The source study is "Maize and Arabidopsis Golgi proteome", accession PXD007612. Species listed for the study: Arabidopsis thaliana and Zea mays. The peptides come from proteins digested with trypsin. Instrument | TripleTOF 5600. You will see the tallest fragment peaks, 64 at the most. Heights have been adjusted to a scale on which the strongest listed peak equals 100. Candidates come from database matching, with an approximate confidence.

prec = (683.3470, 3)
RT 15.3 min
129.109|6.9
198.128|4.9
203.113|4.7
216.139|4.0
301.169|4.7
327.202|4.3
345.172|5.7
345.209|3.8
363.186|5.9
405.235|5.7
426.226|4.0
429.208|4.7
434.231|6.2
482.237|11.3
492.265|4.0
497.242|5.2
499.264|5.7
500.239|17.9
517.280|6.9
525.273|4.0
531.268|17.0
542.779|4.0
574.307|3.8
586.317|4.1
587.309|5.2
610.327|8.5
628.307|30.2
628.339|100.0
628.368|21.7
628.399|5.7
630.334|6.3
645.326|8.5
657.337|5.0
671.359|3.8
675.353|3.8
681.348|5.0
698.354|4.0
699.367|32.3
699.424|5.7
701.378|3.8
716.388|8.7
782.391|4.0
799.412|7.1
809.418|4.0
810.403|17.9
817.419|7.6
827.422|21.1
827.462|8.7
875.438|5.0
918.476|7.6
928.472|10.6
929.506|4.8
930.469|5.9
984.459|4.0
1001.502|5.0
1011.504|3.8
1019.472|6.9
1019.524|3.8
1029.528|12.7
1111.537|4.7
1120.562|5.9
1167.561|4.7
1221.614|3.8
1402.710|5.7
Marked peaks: 363.186 (y_3), 434.231 (y_4), 531.268 (y_5), 628.339 (y_6), 699.367 (y_7), 827.422 (y_8), 928.472 (y_9), 1029.528 (y_10), 216.139 (b_2), 345.172 (b_3), 517.280 (b_5), 574.307 (b_6), 645.326 (b_7), 716.388 (b_8), 817.419 (b_9), 918.476 (b_10), 1019.524 (b_11), 1120.562 (b_12), 1221.614 (b_13), 675.353 (b_14^2), 610.327 (y_6-H2O), 681.348 (y_7-H2O), 809.418 (y_8-H2O), 810.403 (y_8-NH3), 1011.504 (y_10-H2O), 198.128 (b_2-H2O), 429.208 (b_4-NH3), 499.264 (b_5-H2O), 500.239 (b_5-NH3), 628.307 (b_7-NH3), 698.354 (b_8-H2O), 799.412 (b_9-H2O), 1001.502 (b_11-H2O), 1402.710 (b_15-H2O), 482.237 (int(PPASE))
Proposed peptide: SKETAGAATTTTTQAPPASEK, 99%
Mods: none
Molecular formula: C84H142N24O35
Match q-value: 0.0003
Measured neutral mass: 2047.019 Da
Residues the ladder does not order: S1-K2, T4-A5, S19-K21